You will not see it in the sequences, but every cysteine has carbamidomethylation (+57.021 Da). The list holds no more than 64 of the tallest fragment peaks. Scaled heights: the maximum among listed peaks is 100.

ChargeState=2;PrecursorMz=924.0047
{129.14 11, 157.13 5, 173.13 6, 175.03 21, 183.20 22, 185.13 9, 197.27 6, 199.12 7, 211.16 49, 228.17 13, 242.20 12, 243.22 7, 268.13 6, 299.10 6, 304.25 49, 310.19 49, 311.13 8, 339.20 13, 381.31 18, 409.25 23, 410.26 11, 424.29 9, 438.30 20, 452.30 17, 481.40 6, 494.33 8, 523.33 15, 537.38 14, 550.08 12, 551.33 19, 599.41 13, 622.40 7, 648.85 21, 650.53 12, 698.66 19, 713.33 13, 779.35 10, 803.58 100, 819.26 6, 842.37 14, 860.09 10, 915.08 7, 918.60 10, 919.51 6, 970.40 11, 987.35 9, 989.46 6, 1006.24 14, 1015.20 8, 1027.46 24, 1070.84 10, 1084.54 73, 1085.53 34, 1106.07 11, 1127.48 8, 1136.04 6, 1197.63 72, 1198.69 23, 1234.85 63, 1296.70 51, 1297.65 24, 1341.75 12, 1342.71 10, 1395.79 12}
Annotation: {"175.03": "y1", "713.33": "y7", "842.37": "y8", "970.40": "y9", "1027.46": "y10", "1084.54": "y11", "1197.63": "y12", "599.41": "y12 2+", "1296.70": "y13", "648.85": "y13 2+", "1395.79": "y14", "698.66": "y14 2+", "803.58": "y16 2+", "860.09": "y17 2+", "129.14": "b2", "242.20": "b3", "339.20": "b4", "452.30": "b5", "551.33": "b6", "650.53": "b7", "157.13": "y1-H2O", "494.33": "b11-H2O 2+", "424.29": "a5", "523.33": "a6", "622.40": "a7", "915.08": "p-H2O 2+", "1085.53": "y11 isotope", "1198.69": "y12 isotope", "1297.65": "y13 isotope"}
Possible sequences: {"AGIPLVVLGGKEYGSGSSR": "high"}
Modifications: none; Elemental formula: C81H135N23O26; Matched intensity: 56%; Bond coverage: 12 of 18; From protein: Aconitate hydratase A (acnA, A0QX20); Residues: 806-824; Protein's organism: Mycolicibacterium smegmatis; Residues whose order the peaks leave open: A1-G2, Y13-S18

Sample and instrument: Source organism: Mycolicibacterium smegmatis. The sample: material: whole cells; medium: Middlebrook 7H9; time: mid-exponential phase (OD600 0.8); genotype: wild type. The protein sample was treated with trypsin for digestion. Tandem mass spectra were obtained on Orbitrap Fusion. MS2 resolution: low (0.5 m/z tolerance).